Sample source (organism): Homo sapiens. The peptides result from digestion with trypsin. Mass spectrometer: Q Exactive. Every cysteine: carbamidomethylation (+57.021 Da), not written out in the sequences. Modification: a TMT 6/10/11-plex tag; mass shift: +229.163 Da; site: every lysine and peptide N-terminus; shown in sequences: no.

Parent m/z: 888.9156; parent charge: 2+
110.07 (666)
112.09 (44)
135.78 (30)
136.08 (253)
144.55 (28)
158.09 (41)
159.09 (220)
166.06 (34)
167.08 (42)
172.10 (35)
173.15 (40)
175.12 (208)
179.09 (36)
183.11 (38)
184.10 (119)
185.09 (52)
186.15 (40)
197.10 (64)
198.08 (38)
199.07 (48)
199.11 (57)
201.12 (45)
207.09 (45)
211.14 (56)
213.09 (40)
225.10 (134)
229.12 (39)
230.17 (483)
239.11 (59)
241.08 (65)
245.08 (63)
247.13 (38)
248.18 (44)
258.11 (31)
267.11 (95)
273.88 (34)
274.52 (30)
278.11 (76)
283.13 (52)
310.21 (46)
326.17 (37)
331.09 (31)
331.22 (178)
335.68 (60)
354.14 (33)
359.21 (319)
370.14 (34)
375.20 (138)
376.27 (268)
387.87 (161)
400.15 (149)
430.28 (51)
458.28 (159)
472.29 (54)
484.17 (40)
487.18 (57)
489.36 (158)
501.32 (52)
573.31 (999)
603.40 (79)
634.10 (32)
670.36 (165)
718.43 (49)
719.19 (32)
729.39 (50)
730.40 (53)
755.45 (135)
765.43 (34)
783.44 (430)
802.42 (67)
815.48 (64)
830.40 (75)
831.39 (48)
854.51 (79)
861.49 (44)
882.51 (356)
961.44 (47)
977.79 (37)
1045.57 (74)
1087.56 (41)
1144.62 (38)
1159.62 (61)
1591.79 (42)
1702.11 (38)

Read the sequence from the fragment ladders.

The precursor has m/z 888.9156 and charge 2+, which gives a neutral mass of 1775.817 Da.

The b-ion series, read from the N-terminus, with a start of 1.007 (one proton):
b1 359.21: +358.20 = E with the terminal +229.16
b2 458.28: +99.07 = V
b3 573.31: +115.03 = D
b4 670.36: +97.05 = P
b5 783.44: +113.08 = L/I
b6 882.51: +99.07 = V
b7 1045.57: +163.06 = Y
b8 1159.62: +114.05 = N
Interval from the last b ion to the full peptide (MH+ less H2O): 599.19 = unidentified residues

These singly charged ions give only part of the sequence: EVDPLVYN[599.19]. Leu and Ile weigh the same, so both are written L.

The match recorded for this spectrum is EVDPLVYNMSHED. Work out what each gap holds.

The gap of 599.19 is MSHED, calculated 599.201.
Calculated mass 1775.824 Da; observed 1775.817 Da.

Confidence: very strong, 99%
Peak annotations:
ion	m/z
immonium H	110.07
immonium Y	136.08
int. DP-CO	185.09
int. SH-CO	197.10
int. SH-H2O	207.09
int. PL	211.14
int. DP	213.09
int. SH	225.10
tag ion	230.17
int. HE-CO	239.11
y2-H2O+	245.08
int. HE	267.11
int. YN	278.11
int. PLV	310.21
int. DPL	326.17
a1+	331.22
int. SHE	354.14
b1+	359.21
y3+	400.15
a2+	430.28
b2+	458.28
y4+	487.18
b3+	573.31
b4+	670.36
a5+	755.45
b5-H2O+	765.43
b5+	783.44
a6+	854.51
b6+	882.51
b7+	1045.57
b8+	1159.62